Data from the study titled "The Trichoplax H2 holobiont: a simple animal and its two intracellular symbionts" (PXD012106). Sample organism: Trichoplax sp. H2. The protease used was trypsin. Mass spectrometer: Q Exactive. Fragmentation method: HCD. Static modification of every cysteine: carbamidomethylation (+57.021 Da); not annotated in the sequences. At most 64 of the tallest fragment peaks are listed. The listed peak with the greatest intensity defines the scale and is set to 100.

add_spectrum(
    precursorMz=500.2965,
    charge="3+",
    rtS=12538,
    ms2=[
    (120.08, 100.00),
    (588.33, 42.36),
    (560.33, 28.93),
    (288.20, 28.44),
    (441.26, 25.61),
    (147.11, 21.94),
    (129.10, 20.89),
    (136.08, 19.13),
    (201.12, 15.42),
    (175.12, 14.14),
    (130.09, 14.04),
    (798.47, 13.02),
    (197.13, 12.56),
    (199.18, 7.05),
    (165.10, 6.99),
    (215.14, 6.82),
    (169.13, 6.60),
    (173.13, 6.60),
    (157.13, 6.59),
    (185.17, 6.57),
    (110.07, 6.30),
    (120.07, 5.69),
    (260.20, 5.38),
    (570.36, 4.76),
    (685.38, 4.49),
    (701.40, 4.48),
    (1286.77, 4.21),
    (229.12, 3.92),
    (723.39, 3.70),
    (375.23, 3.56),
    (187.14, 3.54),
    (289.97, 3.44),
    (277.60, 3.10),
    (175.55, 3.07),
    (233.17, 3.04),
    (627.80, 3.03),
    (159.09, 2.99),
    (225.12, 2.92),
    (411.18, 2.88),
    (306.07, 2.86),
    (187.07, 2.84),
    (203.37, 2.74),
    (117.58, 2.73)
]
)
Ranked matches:
* RAVNFILDNPVIK 99%
Monoisotopic mass: 1497.8667 Da
Backbone bonds with an ion: 7 of 12
From protein: methylmalonate-semialdehyde dehydrogenase (CoA acylating) (TRIADDRAFT_36962, B3RL88)
Protein positions: 216-228
Order not shown by the fragments: R1-N4, N9-V11
Annotation: 120.08 is imm(F); 129.10 is y1-18; 130.09 is y1-17; 147.11 is y1; 169.13 is internal PV-28; 197.13 is internal PV; 201.12 is internal LD-28; 229.12 is internal LD; 260.20 is y2; 441.26 is b4; 560.33 is a5; 570.36 is y5; 588.33 is b5; 685.38 is y6; 701.40 is b6; 798.47 is y7